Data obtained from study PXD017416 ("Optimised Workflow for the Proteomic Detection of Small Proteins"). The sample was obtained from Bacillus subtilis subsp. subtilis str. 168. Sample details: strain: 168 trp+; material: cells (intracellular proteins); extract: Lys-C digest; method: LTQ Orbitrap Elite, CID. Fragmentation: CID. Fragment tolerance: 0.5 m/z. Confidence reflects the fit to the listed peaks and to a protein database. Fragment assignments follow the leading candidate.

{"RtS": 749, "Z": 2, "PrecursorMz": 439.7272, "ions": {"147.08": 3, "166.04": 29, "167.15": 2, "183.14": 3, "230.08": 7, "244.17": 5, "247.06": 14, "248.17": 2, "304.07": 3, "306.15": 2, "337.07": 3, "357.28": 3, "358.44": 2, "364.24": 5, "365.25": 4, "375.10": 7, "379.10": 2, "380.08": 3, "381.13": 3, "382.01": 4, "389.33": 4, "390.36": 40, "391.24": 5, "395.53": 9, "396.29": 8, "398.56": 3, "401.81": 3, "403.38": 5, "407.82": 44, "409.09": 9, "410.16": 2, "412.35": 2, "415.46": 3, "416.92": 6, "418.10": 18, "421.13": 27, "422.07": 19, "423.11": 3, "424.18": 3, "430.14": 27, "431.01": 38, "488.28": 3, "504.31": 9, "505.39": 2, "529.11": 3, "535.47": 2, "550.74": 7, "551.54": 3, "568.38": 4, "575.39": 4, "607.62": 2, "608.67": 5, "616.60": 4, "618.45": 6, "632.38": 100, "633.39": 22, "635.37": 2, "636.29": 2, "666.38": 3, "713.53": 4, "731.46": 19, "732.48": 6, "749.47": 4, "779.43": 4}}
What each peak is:
- y1 +K, 147.08
- y2 +P, 244.17
- y3 +M(ox), 391.24
- y4 +I, 504.31
- y5 +A, 575.39
- y6 +G, 632.38
- y7 +M(ox), 779.43
- y7++, 390.36
- b2 +VM(ox), 247.06
- b3 +G, 304.07
- b4 +A, 375.10
- b5 +I, 488.28
- b6 +M(ox), 635.37
- p-H2O++, 431.01
- y4 isotope, 505.39
- y6 isotope, 633.39
Proposed peptides:
1. VM(ox)GAIM(ox)PK - near certain
Modifications: oxidation on M2 and oxidation on M6
Theoretical neutral mass: 877.4401 Da
Precursor mass error: -0.3 ppm
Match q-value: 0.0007
Precursor neutral mass: 877.440 Da